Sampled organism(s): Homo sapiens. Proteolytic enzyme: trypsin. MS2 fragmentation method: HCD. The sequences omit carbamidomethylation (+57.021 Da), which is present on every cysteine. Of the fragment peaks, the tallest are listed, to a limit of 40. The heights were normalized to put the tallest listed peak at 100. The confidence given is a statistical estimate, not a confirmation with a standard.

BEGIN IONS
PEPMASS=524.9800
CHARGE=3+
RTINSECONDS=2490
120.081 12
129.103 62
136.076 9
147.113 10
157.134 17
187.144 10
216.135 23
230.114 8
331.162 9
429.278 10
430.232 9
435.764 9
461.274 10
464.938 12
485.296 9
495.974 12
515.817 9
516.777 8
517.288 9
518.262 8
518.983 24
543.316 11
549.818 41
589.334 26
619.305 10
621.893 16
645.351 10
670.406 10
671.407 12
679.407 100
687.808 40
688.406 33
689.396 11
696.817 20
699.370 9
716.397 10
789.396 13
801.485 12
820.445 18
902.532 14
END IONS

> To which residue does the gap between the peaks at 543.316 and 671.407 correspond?
Gap of 128.091 observed, consistent with residue mass 128.095 for lysine (K).

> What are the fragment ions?
y1-H2O	129.103
y1	147.113
b2	216.135
b3	331.162
b4	430.232
y5	461.274
y14+++	495.974
y10++	515.817
parent-H2O+++	518.983
b5	543.316
y6	589.334
y12++	621.893
y13-H2O++	670.406
b6	671.407
y13++	679.407
y7	688.406
y8	801.485
y9	902.532

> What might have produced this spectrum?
{"SKDVIKTIVQSGGIK": 0.90}